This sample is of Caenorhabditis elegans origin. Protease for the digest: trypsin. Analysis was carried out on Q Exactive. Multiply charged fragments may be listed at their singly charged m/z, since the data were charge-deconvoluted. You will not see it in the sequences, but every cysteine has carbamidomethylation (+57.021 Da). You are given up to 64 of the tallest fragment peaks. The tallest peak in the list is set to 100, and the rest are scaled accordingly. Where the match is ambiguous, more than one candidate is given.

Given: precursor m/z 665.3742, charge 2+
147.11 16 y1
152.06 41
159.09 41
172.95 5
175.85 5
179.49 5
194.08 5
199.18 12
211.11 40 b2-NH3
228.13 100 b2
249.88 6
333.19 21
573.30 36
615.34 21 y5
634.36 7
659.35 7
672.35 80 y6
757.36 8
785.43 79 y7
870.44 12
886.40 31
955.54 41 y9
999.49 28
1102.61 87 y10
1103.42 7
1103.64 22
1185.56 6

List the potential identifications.
VQFGILGPEEIK
ID confidence: near certain, 99%

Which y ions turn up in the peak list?
y1, y5, y6, y7, y9 and y10.

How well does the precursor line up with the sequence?
We calculate m/z 665.3743, so the error is -0.1 ppm.